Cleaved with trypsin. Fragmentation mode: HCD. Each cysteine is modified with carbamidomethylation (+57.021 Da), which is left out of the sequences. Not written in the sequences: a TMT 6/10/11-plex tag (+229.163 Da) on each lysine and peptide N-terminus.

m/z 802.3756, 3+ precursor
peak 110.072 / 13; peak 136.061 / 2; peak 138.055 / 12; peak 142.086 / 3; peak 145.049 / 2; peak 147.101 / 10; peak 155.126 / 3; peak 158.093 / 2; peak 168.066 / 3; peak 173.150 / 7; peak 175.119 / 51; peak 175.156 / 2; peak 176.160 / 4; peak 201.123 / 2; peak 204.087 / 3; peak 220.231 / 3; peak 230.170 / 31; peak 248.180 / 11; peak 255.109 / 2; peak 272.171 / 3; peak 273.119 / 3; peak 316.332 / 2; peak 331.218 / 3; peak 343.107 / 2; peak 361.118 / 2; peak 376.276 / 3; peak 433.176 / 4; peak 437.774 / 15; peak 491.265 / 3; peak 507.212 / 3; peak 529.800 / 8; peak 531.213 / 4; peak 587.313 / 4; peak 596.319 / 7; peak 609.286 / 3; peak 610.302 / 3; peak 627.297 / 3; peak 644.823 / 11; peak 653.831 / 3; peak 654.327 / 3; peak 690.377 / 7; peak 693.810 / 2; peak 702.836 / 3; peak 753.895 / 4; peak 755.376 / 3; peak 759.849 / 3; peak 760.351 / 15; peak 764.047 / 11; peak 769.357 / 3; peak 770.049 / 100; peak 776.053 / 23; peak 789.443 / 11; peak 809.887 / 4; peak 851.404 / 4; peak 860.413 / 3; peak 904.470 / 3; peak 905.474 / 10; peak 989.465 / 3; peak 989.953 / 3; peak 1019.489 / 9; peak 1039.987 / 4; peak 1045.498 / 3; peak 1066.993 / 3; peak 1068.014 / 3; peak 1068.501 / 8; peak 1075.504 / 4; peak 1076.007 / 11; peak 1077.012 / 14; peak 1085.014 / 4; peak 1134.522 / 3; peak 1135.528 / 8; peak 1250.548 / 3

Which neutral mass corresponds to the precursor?
Evaluating 3 × (m/z − 1.00728) gives 2404.105 Da.

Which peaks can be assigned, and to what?
175.12 y1; 690.38 y6; 789.44 y7; 904.47 y8; 1019.49 y9; 1134.52 y10; 331.22 b1; 437.77 b4^2; 693.81 b8^2; 158.09 y1-NH3; 273.12 y2-NH3; 529.80 b6-H3PO4^2; 587.31 b7-H3PO4^2; 627.30 b7-H2O^2; 644.82 b8-H3PO4^2; 759.85 b10-H3PO4^2; 230.17 whole tag

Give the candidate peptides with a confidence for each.
1) TAKDS[Phospho]DDDDDVTVTVDR (0.99)

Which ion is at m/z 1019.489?
m/z 1019.489 is labelled y9, which refers to the last 9 residues (DDVTVTVDR), charge 1+.

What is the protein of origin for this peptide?
Syntaxin-1A (Stx1a, O35526), residues 10 to 26.

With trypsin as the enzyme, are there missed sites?
Yes; the enzyme missed 1, after K3.